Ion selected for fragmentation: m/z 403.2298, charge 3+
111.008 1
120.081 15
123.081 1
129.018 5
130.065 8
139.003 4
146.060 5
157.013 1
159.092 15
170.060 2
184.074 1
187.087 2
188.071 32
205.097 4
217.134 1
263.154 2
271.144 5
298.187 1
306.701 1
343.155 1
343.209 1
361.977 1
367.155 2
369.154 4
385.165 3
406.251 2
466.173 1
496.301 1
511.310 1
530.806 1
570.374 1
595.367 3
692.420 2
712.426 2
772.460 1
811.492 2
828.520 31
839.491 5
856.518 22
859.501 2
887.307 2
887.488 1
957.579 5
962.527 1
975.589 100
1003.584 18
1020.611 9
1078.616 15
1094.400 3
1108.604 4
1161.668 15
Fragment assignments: y1+ (205.097) | y8+ (1108.604) | b3+ (343.209) | b5++ (306.701) | b7+ (856.518) | b8+ (1003.584) | y1-H2O+ (187.087) | b5-NH3+ (595.367) | b5-NH3++ (298.187) | b6-NH3+ (692.420) | b7-NH3+ (839.491) | a7+ (828.520) | a8+ (975.589) | imm(F) (120.081) | imm(W) (159.092)
Match: VSRLRPFFW (prob. 99%)
Modified residues: none; Precursor error: +1.1 ppm; Bond coverage: 5 of 8; Protein: E3 ubiquitin-protein ligase TRIM4 (TRIM4, Q9C037)

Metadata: Sampled organism(s): Homo sapiens. Experimental condition: material: primary tumor tissue (colon); clinical group: colorectal adenocarcinoma; extract: HLA class I peptides (W6/32 immunoprecipitation). Which protease was used? None; the peptides were measured undigested. Data were collected on Orbitrap Ascend.